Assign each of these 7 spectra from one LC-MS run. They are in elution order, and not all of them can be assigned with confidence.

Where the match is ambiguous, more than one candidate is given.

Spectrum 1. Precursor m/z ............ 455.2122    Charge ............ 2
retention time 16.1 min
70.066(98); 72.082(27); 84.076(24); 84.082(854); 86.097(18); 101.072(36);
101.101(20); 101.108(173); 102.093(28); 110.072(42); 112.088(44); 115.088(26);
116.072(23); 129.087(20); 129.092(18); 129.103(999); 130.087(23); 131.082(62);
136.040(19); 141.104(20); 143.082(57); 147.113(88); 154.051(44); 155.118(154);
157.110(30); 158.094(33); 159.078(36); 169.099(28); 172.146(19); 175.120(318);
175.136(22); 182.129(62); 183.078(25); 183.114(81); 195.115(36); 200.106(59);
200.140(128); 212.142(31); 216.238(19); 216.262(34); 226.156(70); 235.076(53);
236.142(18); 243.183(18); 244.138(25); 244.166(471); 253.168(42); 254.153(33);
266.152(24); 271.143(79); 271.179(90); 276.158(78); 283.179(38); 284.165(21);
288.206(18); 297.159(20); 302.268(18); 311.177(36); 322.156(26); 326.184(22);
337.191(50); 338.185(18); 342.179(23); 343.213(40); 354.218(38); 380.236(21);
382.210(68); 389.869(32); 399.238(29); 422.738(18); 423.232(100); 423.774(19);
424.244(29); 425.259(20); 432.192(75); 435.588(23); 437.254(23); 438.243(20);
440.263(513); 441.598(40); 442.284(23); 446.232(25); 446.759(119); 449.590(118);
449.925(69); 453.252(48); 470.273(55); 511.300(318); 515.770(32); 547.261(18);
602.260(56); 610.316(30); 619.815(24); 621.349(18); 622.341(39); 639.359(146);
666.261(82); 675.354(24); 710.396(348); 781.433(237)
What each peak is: 147.113 y1 +K; 244.166 y2 +P; 547.261 y5 +GMD; 675.354 y6 +K; 338.185 y6^2; 235.076 b2 +SM[Oxidation]; 666.261 b6; 129.103 y1-H2O; 130.087 y1-NH3; 226.156 y2-H2O; 602.260 b6-CH4SO; 70.066 imm P; 84.082 imm K-NH3; 101.108 imm K
Proposed peptide: SM[Oxidation]KGMDPK
Confidence in the match: low, 40%
Another precursor seems to contribute: KAAQAPPAR [z=2] - 175.120 y1; 200.140 b2; 271.179 b3; 343.213 y3; 399.238 b4; 440.263 y4; 470.273 b5; 511.300 y5; 639.359 y6; 710.396 y7; 781.433 y8

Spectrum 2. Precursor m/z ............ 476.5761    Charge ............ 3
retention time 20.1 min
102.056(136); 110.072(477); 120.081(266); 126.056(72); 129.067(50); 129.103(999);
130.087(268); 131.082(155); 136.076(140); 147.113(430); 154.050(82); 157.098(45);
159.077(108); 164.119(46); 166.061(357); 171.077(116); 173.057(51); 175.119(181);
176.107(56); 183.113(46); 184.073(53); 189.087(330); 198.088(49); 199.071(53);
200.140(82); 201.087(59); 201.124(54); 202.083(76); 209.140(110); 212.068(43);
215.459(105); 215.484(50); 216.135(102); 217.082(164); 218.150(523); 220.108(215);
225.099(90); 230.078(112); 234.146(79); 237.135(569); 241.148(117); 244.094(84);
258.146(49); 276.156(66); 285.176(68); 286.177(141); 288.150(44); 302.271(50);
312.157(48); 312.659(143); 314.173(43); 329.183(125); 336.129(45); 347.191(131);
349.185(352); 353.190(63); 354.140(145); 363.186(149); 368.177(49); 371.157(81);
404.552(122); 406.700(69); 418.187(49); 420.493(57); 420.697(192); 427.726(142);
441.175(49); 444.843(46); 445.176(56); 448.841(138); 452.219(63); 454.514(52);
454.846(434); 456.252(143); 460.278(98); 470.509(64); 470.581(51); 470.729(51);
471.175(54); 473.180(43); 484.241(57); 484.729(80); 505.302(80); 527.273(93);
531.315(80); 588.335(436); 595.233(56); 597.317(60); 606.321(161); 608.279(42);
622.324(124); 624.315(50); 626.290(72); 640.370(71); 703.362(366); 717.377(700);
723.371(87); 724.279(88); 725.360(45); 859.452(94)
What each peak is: none made
Proposed peptide: no confident match
A peptide near this m/z would explain some peaks: SEHSKGVNGALEAK [z=3] - 147.113 y1; 217.082 b2; 218.150 y2; 347.191 y3; 354.140 b3; 441.175 b4; 460.278 y4; 531.315 y5; 588.335 y6; 626.290 b6; 725.360 b7

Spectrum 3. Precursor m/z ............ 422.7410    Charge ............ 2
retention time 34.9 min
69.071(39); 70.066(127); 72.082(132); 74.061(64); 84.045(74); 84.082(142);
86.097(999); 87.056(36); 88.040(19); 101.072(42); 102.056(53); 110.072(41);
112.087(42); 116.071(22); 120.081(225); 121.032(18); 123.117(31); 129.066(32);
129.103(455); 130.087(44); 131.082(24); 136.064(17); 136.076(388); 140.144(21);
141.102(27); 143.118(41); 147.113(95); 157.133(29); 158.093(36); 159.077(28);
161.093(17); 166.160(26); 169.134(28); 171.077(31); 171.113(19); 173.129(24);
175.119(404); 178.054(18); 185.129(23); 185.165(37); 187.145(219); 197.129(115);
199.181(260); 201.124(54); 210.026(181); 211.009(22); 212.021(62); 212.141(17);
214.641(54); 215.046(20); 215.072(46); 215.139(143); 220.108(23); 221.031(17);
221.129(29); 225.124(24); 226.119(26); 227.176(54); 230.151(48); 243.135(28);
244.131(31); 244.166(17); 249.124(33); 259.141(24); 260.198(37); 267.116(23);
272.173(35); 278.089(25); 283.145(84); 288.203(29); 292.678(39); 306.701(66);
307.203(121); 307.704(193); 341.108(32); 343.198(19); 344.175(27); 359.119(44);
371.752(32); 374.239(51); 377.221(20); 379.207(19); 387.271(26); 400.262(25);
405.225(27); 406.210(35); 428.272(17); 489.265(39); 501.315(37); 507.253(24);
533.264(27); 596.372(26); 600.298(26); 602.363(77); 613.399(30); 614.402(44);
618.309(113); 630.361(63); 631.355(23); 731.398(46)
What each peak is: 147.113 y1 +K; 260.198 y2 +L; 374.239 y3 +N; 489.265 y4 +D; 618.309 y5 +E; 731.398 y6 +L; 227.176 b2 +IL; 129.103 y1-H2O; 130.087 y1-NH3; 600.298 y5-H2O; 199.181 a2; 341.108 internal-EDN-H2O; 359.119 internal-EDN; 84.045 imm E-H2O; 84.082 imm K-NH3; 86.097 imm L/I; 87.056 imm N; 88.040 imm D; 102.056 imm E
Proposed peptide: ILEDNLK
Confidence in the match: fairly high, 90%
Matched intensity: 37% | Protein: RNase L inhibitor-like protein (Esi_0010_0135, D8LC25) | Protein positions: 126-132

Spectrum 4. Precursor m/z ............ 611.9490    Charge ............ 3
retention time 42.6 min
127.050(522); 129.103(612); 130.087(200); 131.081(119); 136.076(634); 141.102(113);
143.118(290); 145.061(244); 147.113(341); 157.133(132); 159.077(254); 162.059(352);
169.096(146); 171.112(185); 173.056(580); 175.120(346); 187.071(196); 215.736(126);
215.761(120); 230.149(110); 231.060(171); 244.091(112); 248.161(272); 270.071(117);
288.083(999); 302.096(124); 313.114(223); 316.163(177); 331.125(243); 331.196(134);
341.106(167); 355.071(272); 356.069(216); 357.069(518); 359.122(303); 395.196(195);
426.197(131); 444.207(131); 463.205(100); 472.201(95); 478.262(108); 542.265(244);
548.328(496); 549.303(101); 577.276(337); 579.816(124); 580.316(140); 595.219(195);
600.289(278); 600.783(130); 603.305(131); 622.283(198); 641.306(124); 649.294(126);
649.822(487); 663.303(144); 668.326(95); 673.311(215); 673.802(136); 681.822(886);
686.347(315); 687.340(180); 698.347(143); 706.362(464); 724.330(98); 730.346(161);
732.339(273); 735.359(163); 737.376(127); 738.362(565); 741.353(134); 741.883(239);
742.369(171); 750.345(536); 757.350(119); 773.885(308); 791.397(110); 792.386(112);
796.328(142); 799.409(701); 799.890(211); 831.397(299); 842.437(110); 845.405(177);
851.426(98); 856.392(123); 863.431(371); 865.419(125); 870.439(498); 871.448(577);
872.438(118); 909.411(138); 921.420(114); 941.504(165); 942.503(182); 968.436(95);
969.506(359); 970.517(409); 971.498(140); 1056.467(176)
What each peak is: none made
Proposed peptide: no peptide assigned

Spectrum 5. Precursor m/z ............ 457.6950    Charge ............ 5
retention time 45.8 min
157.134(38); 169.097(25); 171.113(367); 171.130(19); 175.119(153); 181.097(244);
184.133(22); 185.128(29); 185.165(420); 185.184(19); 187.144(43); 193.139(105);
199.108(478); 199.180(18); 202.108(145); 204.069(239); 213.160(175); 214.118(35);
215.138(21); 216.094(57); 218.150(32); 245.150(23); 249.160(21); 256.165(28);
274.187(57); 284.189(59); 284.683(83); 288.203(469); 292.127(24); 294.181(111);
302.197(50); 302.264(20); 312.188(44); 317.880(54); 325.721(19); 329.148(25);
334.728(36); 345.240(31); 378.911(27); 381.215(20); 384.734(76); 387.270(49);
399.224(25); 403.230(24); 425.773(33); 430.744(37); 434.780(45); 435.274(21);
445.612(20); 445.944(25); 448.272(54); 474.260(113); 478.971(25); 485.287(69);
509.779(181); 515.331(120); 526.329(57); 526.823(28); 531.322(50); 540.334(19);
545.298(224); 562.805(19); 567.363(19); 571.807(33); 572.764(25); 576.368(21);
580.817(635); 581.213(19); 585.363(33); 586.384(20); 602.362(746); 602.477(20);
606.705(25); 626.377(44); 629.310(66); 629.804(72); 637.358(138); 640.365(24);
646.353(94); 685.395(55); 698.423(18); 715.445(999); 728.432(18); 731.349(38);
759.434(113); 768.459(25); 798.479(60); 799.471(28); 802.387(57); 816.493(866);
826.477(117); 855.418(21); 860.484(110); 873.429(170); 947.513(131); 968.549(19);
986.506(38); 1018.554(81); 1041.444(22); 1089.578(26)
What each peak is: none made
Proposed peptide: unknown

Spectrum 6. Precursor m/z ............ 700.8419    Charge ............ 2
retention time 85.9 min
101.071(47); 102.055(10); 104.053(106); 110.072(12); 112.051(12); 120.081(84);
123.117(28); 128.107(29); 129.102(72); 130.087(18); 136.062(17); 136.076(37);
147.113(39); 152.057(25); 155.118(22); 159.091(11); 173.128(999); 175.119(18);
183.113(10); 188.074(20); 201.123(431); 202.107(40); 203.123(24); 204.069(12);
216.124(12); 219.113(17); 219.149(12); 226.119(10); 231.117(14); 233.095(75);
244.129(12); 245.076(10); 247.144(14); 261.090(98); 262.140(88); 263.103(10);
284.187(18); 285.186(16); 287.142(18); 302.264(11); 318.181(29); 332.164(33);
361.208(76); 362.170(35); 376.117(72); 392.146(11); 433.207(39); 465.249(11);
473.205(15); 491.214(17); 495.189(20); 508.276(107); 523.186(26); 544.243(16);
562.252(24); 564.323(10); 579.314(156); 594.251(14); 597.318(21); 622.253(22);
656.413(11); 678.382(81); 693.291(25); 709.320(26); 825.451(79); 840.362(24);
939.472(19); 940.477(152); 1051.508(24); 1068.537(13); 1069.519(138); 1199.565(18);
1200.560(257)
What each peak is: none made
Proposed peptide: no reliable match
A peptide near this m/z would explain some peaks: TVMENFVAFVDK [z=2] - 147.113 y1; 201.123 b2; 262.140 y2; 332.164 b3; 361.208 y3; 508.276 y4; 579.314 y5; 678.382 y6; 825.451 y7; 1068.537 y9

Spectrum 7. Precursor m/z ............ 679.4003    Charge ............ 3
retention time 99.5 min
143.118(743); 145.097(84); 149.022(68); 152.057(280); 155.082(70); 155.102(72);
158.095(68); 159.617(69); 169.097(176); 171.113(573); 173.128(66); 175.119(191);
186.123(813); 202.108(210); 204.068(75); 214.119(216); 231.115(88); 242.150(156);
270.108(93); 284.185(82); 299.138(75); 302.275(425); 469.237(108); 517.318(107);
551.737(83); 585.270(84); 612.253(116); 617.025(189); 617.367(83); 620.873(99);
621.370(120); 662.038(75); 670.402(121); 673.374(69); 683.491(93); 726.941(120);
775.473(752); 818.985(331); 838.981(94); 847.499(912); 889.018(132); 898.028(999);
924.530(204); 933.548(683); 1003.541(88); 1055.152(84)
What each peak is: 175.119 y1 +R; 620.873 y11^2; 670.402 y12^2 +V; 726.941 y13^2 +L; 775.473 y14^2 +P; 818.985 y15^2 +S; 847.499 y16^2 +G; 898.028 y17^2 +T; 933.548 y18^2 +A; 171.113 b2 +GL; 242.150 b3 +A; 158.095 y1-NH3; 838.981 y16-NH3^2; 889.018 y17-H2O^2; 924.530 y18-H2O^2; 469.237 b6-H2O; 143.118 a2; 621.370 y11^2+i
Proposed peptide: GLATGSPLVVAALLEALRER
Confidence in the match: fairly high, 90%
Matched intensity: 61% | Protein: Conserved WD40 repeat-containing protein (WD40, D8LJP1) | Protein positions: 404-423

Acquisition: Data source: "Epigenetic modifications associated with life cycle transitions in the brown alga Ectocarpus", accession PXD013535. The sample was prepared from Ectocarpus siliculosus. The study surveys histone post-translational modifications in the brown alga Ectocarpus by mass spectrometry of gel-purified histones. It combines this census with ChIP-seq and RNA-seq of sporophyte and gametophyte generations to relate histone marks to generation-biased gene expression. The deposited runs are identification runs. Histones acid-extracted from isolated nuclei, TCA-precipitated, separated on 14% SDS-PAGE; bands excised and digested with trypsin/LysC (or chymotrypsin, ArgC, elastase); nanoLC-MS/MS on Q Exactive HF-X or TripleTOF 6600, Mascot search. The sample: strain: Ec32; material: histones from isolated nuclei; extract: acid-extracted histones, SDS-PAGE gel band, protease digest. For digestion, trypsin was used. Fragmentation: HCD; instrument: Q Exactive HF-X.